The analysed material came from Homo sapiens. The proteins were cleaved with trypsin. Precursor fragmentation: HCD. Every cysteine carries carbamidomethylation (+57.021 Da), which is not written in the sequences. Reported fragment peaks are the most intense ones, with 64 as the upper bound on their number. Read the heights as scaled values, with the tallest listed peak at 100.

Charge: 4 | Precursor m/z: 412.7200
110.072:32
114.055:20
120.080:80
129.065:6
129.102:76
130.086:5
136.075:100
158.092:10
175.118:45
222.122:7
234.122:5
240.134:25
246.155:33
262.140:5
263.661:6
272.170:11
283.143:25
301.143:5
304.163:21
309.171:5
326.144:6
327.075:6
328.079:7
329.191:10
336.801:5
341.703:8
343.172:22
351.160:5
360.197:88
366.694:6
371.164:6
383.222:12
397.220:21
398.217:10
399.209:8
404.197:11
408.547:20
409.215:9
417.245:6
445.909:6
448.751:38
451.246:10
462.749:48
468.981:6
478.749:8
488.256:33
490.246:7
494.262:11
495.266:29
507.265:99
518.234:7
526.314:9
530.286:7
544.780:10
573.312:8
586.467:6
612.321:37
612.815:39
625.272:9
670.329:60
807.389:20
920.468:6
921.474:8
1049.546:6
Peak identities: 110.07 [immonium H]; 120.08 [immonium F]; 136.08 [immonium Y]; 158.09 [y1-NH3]; 175.12 [y1]; 246.16 [y2]; 343.17 [y3-NH3]; 360.20 [y3]; 404.20 [y6++]; 507.27 [y4]; 573.31 [y9++]; 670.33 [y5]; 807.39 [y6]; 920.47 [y7]
Possible identities:
  (+43.01)-MAEKPKLHYFNAR (prob. 0.90)
Modified residues: carbamylation on the N-terminus
Calculated mass: 1646.8351 Da
Precursor mass error: +9.5 ppm
Intensity explained: 47%
Cleavages seen: 8 of 12
Source protein: Glutathione S-transferase A1 (GSTA1, P08263)